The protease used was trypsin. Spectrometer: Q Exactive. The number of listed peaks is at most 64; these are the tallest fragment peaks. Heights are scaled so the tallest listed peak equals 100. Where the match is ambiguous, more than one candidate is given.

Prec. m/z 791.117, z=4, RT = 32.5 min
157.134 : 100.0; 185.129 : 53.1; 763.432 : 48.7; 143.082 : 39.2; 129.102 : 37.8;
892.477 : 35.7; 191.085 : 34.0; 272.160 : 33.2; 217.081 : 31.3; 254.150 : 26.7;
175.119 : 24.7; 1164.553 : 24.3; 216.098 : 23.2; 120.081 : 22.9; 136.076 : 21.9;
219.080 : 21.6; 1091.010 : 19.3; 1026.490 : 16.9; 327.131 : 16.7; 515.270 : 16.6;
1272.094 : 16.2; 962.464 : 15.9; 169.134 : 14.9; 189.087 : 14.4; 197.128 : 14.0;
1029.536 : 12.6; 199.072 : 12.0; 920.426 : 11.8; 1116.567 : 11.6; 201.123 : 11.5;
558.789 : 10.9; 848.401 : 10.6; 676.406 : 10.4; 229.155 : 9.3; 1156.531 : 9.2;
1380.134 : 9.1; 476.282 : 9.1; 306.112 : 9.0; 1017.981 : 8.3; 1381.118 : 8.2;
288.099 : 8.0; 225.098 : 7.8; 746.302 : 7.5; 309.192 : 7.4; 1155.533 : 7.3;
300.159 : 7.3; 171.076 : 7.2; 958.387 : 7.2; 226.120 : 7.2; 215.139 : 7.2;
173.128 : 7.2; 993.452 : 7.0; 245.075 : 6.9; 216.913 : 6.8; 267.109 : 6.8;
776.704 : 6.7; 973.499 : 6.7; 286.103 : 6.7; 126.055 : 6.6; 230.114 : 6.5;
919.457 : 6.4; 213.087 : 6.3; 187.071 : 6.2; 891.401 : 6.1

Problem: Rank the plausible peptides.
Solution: ALSMSESQFEQSTRENGYSHESSLTSLR, very strong, 99%

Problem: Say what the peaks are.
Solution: {"a2": 157.134, "b2": 185.129, "y7": 763.432, "y8": 892.477, "int. SM-CO": 191.085, "b3": 272.160, "int. SE": 217.081, "b3-H2O": 254.150, "y1": 175.119, "y20++": 1164.553, "int. SQ": 216.098, "imm(F)": 120.081, "imm(Y)": 136.076, "int. SM": 219.080, "y19++": 1091.010, "y18++": 1026.490, "y9++": 515.270, "y22++": 1272.094, "y17++": 962.464, "int. ST": 189.087, "int. LT-H2O": 197.128, "y9": 1029.536, "int. SE-H2O": 199.072, "y24+++": 920.426, "y10": 1116.567, "int. LS": 201.123, "y10++": 558.789, "y22+++": 848.401, "y6": 676.406, "y24++": 1380.134, "y4": 476.282, "int. SMS": 306.112, "y18-NH3++": 1017.981, "int. SH": 225.098, "y20-H2O++": 1155.533, "int. ST-H2O": 171.076, "int. LT": 215.139, "int. LS-CO": 173.128, "int. HE": 267.109, "y20+++": 776.704, "y23+++": 891.401}

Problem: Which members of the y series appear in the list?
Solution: y1, y4, y6, y7, y8, y9, y10, y17, y18, y19, y20, y22, y23 and y24.